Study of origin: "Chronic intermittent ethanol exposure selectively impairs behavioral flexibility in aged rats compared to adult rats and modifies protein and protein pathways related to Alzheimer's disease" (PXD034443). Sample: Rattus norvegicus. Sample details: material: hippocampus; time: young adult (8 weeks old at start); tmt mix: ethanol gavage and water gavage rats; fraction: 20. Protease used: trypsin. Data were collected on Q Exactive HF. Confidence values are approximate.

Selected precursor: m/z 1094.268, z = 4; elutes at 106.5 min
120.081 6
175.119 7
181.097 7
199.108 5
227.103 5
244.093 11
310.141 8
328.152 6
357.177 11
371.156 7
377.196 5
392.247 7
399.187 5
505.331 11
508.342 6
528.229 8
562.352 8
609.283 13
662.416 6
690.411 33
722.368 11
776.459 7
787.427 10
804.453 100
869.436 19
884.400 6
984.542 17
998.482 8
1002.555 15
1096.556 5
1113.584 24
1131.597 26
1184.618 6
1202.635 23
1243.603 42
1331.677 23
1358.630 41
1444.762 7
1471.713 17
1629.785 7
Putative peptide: [TMTpro]-SLGQNPTEAELQDMINEVDADGNGTIDFPEFLTMMAR, probability 0.90
Modifications: a TMTpro tag on the N-terminus | Formula: C180[13C]7H294N46[15N]2O66S3 | Share of listed intensity explained: 78% | Cleavages seen: 16 of 36 | Precursor neutral mass: 4373.043 Da
Assignments: F immonium = 120.08 | y1 = 175.12 | internal-PT-H2O = 181.10 | internal-PT = 199.11 | internal-PE = 227.10 | internal-QD = 244.09 | internal-PTE-H2O = 310.14 | internal-PTE = 328.15 | internal-LQD = 357.18 | y3 = 377.20 | b1 = 392.25 | internal-PTEA = 399.19 | b2 = 505.33 | internal-PTEAE = 528.23 | b3 = 562.35 | y5 = 609.28 | a4 = 662.42 | b4 = 690.41 | y6 = 722.37 | a5 = 776.46 | b5-NH3 = 787.43 | b5 = 804.45 | y7 = 869.44 | b7-H2O = 984.54 | y8 = 998.48 | b7 = 1002.56 | b8-H2O = 1113.58 | b8 = 1131.60 | b9-H2O = 1184.62 | b9 = 1202.64 | b10 = 1331.68 | b11 = 1444.76